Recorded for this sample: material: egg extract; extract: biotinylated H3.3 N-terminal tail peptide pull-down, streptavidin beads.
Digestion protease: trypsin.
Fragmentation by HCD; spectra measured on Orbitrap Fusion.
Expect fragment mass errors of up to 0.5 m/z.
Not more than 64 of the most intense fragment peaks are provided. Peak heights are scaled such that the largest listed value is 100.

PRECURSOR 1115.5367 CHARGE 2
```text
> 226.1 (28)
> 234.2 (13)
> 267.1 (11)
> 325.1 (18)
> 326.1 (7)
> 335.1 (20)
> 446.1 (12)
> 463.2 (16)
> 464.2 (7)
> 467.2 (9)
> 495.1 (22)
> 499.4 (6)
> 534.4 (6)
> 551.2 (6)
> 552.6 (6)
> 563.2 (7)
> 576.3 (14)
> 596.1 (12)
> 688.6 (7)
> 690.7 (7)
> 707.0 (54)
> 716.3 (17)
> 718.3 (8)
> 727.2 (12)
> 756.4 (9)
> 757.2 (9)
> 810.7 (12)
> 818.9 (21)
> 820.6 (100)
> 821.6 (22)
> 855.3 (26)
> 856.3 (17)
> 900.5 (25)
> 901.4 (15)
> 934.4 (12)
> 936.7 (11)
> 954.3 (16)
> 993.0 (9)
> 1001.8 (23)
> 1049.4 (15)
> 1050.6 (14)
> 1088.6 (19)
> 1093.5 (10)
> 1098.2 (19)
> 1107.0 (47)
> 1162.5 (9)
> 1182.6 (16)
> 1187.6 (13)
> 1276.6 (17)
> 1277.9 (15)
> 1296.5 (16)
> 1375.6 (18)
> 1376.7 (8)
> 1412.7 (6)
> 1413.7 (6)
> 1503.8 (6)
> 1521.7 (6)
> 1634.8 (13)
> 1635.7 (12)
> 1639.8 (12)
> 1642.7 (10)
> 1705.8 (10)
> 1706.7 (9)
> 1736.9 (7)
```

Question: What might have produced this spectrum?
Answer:
1. VEEHTMQVNIDTQELQTSK, probability 0.99

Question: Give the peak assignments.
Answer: y2 = 234.2 | y3 = 335.1 | y4-NH3 = 446.1 | y4 = 463.2 | a4 = 467.2 | b4 = 495.1 | y5 = 576.3 | b5 = 596.1 | b6 = 727.2 | b7 = 855.3 | b7 iso1 = 856.3 | y8 = 934.4 | b8 = 954.3 | y9 = 1049.4 | parent-H2O^2 = 1107.0 | y10 = 1162.5 | y11 = 1276.6 | b11 = 1296.5 | y12 = 1375.6 | y12 iso1 = 1376.7 | y13 = 1503.8 | y14 = 1634.8 | y14 iso1 = 1635.7